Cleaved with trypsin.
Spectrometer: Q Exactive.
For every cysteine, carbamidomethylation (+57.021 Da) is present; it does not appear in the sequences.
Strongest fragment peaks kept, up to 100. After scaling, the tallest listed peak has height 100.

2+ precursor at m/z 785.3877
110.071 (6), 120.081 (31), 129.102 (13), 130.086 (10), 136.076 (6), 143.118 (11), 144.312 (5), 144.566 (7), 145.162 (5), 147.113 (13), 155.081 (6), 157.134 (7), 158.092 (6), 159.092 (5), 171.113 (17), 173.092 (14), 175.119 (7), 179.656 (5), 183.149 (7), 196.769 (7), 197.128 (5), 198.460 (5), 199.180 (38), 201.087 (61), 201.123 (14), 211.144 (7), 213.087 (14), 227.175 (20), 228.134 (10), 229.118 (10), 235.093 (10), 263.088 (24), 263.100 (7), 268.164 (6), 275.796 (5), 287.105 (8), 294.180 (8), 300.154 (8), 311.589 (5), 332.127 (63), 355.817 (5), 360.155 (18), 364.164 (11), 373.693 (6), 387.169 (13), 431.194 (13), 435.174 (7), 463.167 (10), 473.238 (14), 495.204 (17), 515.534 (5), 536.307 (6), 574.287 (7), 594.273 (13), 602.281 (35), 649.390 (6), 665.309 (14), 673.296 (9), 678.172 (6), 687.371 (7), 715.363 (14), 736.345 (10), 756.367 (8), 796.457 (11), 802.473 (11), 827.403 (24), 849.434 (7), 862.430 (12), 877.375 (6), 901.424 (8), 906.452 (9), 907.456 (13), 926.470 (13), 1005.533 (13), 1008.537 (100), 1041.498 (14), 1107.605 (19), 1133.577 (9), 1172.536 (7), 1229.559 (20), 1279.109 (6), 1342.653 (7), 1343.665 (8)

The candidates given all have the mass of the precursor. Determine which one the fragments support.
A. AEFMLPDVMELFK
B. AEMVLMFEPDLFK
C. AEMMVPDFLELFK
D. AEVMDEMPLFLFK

Option C.

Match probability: 99%
Annotation:
147.113: y1
294.180: y2
536.307: y4
649.390: y5
796.457: y6
1008.537: y8
1107.605: y9
201.087: b2
332.127: b3
463.167: b4
129.102: y1-H2O
130.086: y1-NH3
173.092: a2
435.174: a4
360.155: internal PDF
473.238: internal PDFL
602.281: internal PDFLE
715.363: internal PDFLEL
120.081: imm(F)